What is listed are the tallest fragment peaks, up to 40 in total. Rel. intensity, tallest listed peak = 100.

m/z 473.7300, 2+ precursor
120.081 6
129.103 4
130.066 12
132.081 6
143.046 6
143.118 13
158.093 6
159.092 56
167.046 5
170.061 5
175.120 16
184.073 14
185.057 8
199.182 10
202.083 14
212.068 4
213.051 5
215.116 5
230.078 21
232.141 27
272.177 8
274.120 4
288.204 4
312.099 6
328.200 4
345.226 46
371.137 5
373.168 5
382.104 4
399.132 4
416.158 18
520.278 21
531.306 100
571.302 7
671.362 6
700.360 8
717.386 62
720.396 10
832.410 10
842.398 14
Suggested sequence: NDWWIGR, very likely, 90%
Chemical formula: C44H59N13O11
Calculated mass: 945.4457 Da
Share of listed intensity explained: 70%
Bond coverage: 6 of 6
Residues the ladder does not order: none
Marked peaks: 175.120 [y1], 232.141 [y2], 345.226 [y3], 531.306 [y4], 717.386 [y5], 832.410 [y6], 230.078 [b2], 416.158 [b3], 158.093 [y1-NH3], 215.116 [y2-NH3], 328.200 [y3-NH3], 700.360 [y5-NH3], 212.068 [b2-H2O], 213.051 [b2-NH3], 399.132 [b3-NH3], 202.083 [a2], 373.168 [int. WW], 159.092 [immonium W]

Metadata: Species sampled: Homo sapiens. Fragmentation by HCD.